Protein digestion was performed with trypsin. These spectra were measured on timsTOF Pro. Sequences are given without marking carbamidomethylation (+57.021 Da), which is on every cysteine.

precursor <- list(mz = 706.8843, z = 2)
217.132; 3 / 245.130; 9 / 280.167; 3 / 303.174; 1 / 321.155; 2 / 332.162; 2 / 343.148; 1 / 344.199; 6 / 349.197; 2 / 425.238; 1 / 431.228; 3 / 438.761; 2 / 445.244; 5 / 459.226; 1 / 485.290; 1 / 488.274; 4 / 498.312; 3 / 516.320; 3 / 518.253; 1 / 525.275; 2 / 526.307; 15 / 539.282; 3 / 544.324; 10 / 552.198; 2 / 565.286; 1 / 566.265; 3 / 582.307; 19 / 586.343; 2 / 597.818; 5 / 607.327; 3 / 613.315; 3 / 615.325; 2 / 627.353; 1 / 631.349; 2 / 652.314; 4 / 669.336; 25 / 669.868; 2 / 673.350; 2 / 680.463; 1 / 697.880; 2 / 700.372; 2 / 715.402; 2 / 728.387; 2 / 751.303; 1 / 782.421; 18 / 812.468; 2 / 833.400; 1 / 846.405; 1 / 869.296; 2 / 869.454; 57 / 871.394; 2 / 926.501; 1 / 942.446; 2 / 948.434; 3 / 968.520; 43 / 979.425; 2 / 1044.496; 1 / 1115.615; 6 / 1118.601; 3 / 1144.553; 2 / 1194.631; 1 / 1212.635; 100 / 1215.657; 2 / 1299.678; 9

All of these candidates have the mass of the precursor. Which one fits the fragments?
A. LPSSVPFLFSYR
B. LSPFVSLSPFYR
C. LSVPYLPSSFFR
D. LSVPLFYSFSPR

The answer is B. Matched fragment ions of the b and y series: 2 for A, 9 for B, 2 for C and 2 for D.

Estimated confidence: 99%
Identified fragments: y(4) 582.307 | y(5) 669.336 | y(6) 782.421 | y(7) 869.454 | y(8) 968.520 | y(10) 1212.635 | y(11) 1299.678 | b(4) 445.244 | b(6) 631.349 | y(2)-17 321.155 | y(5)-17 652.314 | y(10)-18 1194.631 | y(10)-18^2 597.818 | b(3)-18 280.167 | b(5)-18 526.307 | precursor-18^2 697.880 | PF-28 internal 217.132 | PF internal 245.130 | SPF internal 332.162 | PFV internal 344.199 | SPFV internal 431.228